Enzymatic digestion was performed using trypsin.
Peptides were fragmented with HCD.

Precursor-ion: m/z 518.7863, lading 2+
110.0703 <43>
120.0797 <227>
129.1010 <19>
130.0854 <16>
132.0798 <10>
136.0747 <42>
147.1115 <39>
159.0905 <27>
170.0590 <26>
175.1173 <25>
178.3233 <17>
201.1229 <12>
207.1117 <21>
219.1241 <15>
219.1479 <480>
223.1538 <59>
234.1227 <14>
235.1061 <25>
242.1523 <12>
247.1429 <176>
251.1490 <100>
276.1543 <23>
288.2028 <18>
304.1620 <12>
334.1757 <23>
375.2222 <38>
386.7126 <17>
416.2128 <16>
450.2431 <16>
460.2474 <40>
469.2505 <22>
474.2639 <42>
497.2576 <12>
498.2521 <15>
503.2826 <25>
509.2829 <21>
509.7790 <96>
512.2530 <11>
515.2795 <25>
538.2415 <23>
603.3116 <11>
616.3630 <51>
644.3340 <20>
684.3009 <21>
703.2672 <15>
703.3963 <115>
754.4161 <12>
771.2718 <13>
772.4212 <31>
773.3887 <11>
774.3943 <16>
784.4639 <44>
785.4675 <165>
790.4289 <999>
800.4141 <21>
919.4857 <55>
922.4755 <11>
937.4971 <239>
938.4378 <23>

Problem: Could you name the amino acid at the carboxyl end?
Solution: It is lysine (K).

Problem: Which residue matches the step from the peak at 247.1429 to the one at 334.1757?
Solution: Measured gap 87.0328 versus residue mass 87.0320: a match to serine (S).

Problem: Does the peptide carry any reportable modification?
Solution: No, none.

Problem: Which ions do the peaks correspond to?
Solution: 147.1115 y(1) +K, 276.1543 y(2) +E, 375.2222 y(3) +V, 503.2826 y(4) +Q, 616.3630 y(5) +L, 703.3963 y(6) +S, 790.4289 y(7) +S, 937.4971 y(8) +F, 469.2505 y(8)(2+), 247.1429 b(2) +VF, 334.1757 b(3) +S, 129.1010 y(1)-H2O, 130.0854 y(1)-NH3, 772.4212 y(7)-H2O, 386.7126 y(7)-H2O(2+), 919.4857 y(8)-H2O, 460.2474 y(8)-H2O(2+), 644.3340 b(6)-H2O, 219.1479 a(2), 509.7790 precursor-H2O(2+), 201.1229 SL internal, 207.1117 FS-CO internal, 235.1061 FS internal, 416.2128 SSLQ internal, 120.0797 imm. F

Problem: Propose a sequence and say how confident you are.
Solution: VFSSLQVEK, very strong, 99%